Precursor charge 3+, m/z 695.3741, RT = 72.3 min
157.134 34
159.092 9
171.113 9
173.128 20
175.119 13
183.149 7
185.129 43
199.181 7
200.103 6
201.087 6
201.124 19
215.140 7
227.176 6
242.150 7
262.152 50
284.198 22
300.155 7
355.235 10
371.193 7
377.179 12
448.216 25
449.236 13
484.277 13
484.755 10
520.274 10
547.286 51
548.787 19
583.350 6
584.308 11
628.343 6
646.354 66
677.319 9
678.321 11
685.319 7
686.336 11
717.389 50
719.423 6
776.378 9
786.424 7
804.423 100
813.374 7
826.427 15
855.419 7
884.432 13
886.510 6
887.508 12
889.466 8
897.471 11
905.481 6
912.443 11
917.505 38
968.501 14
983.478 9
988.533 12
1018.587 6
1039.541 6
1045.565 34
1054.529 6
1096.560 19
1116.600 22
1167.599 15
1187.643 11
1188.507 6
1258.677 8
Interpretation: AIVAEVNEAAAGALSAVVADSR (very high)
Modifications: none; Formula: C88H150N26O32; Monoisotopic mass: 2083.0909 Da; Mass error: +4.6 ppm; Cleavages seen: 19 of 21; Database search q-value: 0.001; Order not shown by the fragments: A1-I2, N7-E8
Peak annotations:
157.134 34 a2
159.092 9 ?
171.113 9 int VA
173.128 20 int LS-CO
175.119 13 y1
183.149 7 ?
185.129 43 b2
199.181 7 ?
200.103 6 int AAG
201.087 6 int AE
201.124 19 int LS
215.140 7 ?
227.176 6 ?
242.150 7 int GAL
262.152 50 y2
284.198 22 b3
300.155 7 int VAE
355.235 10 b4
371.193 7 ?
377.179 12 y3
448.216 25 y4
449.236 13 ?
484.277 13 b5
484.755 10 ?
520.274 10 ?
547.286 51 y5
548.787 19 ?
583.350 6 b6
584.308 11 ?
628.343 6 y6-H2O
646.354 66 y6
677.319 9 ?
678.321 11 ?
685.319 7 ?
686.336 11 ?
717.389 50 y7
719.423 6 ?
776.378 9 ?
786.424 7 ?
804.423 100 y8
813.374 7 ?
826.427 15 b8
855.419 7 ?
884.432 13 ?
886.510 6 ?
887.508 12 ?
889.466 8 ?
897.471 11 b9
905.481 6 ?
912.443 11 ?
917.505 38 y9
968.501 14 b10
983.478 9 ?
988.533 12 y10
1018.587 6 ?
1039.541 6 b11
1045.565 34 y11
1054.529 6 ?
1096.560 19 b12
1116.600 22 y12
1167.599 15 b13
1187.643 11 y13
1188.507 6 ?
1258.677 8 y14

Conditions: The sample: organism: Diploria labyrinthiformis; material: coral nubbin (tissue with skeleton). Protease for the digest: trypsin. Source instrument: Orbitrap Fusion Lumos.